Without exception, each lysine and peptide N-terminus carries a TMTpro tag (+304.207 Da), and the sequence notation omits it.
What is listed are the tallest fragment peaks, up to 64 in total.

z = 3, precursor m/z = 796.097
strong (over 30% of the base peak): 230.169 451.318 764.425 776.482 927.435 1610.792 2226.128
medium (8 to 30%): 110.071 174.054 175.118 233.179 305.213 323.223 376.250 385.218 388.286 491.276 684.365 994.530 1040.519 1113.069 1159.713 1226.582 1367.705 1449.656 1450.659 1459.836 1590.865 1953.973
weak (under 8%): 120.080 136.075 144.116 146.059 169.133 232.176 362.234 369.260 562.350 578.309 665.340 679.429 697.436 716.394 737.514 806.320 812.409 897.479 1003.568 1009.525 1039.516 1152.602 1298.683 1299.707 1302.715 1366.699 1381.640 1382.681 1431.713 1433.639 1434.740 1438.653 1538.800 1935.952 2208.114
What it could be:
- GESSFDLADRLDPVEK - very strong, 99%
Modified residues: only the fixed ones; Molecular formula: C92[13C]14H170N22[15N]4O35; Theoretical neutral mass: 2385.2673 Da; Backbone bonds with an ion: 12 of 15; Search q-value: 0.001; From protein: Extracellular superoxide dismutase [Cu-Zn] (Sod3, O09164); Position in protein: 23-38; Specificity: one end was not made by the enzyme; Stretches of unproven order: A8-D9, L11-D12, V14-E15
Peak assignments:
120.080  immonium F
305.213  whole tag
362.234  b1
385.218  internal DRL
451.318  y1
491.276  b2
562.350  y2-H2O
578.309  b3
665.340  b4
679.429  y3
776.482  y4
812.409  b5
927.435  b6
1040.519  b7
1226.582  b9
1382.681  b10
1459.836  y10
1610.792  b12
1935.952  b15

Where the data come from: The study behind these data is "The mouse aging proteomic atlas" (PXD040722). The sample was obtained from Mus musculus. Recorded for this sample: strain: C57BL/6J; genotype: wild type; mixed in run: ages 6, 15, 24 and 30 months. Proteolysis: trypsin. The experiment used Orbitrap Fusion Lumos as its mass spectrometer.